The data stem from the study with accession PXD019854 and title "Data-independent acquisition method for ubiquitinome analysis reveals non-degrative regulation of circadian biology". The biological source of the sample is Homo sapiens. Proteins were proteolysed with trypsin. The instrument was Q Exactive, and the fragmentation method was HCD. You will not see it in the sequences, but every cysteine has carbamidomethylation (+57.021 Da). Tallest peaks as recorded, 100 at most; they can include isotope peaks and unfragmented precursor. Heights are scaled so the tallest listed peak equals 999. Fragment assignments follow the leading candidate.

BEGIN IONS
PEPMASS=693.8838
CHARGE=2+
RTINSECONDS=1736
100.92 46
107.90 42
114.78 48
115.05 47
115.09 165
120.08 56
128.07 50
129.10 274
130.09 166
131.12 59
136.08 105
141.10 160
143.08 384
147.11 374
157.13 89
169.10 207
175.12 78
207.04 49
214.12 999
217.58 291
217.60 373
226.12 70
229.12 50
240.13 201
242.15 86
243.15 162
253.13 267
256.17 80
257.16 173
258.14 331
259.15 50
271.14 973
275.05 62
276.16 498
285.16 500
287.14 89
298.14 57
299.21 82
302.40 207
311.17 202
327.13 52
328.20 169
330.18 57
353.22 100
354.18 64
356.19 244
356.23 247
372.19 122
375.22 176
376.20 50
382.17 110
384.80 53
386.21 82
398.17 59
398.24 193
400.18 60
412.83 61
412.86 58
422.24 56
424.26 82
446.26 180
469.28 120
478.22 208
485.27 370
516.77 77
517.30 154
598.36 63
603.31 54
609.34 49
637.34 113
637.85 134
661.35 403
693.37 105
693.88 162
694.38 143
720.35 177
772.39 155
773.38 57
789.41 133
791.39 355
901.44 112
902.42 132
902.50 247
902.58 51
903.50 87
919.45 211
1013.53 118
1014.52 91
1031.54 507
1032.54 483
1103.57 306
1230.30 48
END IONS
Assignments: 147.11 [y1+] | 276.16 [y2+] | 375.22 [y3+] | 446.26 [y4+] | 517.30 [y5+] | 661.35 [y7+] | 789.41 [y8+] | 902.50 [y9+] | 1031.54 [y10+] | 637.34 [y11++] | 356.23 [b2+] | 485.27 [b3+] | 598.36 [b4+] | 129.10 [y1-H2O+] | 130.09 [y1-NH3+] | 258.14 [y2-H2O+] | 772.39 [y8-NH3+] | 386.21 [y8-H2O++] | 1013.53 [y10-H2O+] | 693.88 [p++] | 242.15 [internal-AAV] | 287.14 [internal-GSAA] | 259.15 [y2-H2O+ M+1] | 637.85 [y11++ M+1] | 694.38 [p++ M+1] | 773.38 [y8-NH3+ M+1] | 903.50 [y9+ M+1] | 1014.52 [y10-H2O+ M+1] | 1032.54 [y10+ M+1]
Putative IDs:
1. LK(+114.04)ELQGSAAVEK | 99%
Mods: a diglycine remnant of ubiquitin on K2
Molecular formula: C59H103N17O21
Theoretical neutral mass: 1385.7514 Da
Intensity explained: 38%
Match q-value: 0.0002
Source protein: Monoacylglycerol lipase ABHD6 (ABHD6, Q9BV23)
Residues: 188-199
Observed mass: 1385.753 Da
Order taken from the database: G6-S7